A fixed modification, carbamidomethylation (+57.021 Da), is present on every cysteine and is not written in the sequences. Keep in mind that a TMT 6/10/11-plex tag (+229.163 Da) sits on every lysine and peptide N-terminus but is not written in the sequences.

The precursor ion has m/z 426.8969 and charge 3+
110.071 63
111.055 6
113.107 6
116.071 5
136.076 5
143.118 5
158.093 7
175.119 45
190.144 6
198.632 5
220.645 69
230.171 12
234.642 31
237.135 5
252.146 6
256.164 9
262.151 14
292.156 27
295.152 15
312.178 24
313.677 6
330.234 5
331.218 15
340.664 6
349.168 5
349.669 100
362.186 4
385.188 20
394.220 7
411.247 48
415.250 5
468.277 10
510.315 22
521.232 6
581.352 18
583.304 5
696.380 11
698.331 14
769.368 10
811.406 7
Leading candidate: THDDAVVHR
Confidence: 0.99
Not ruled out: none
Mass error: +0.7 ppm
Share of listed intensity explained: 76%
Order not shown by the fragments: none
Annotated peaks: 349.669 (b4++), 110.071 (H immonium), 411.247 (y3), 175.119 (y1), 234.642 (b2++), 292.156 (b3++), 312.178 (y2), 510.315 (y4), 385.188 (b5++), 581.352 (y5), 331.218 (b1), 295.152 (y2-NH3), 698.331 (b4), 230.171 (tag ion), 696.380 (y6), 468.277 (b2), 769.368 (b5), 811.406 (y7), 158.093 (y1-NH3), 394.220 (y3-NH3), 340.664 (b4-H2O++), 237.135 (int(VH)), 583.304 (b3)

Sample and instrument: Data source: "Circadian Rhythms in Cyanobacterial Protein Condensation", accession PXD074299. The analysed material came from Synechococcus elongatus PCC 7942 = FACHB-805. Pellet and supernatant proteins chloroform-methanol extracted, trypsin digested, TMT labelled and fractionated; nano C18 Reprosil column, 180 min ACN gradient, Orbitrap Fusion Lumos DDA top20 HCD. Proteins were proteolysed with trypsin. The measurements used Orbitrap Fusion Lumos as the mass spectrometer and HCD for fragmentation.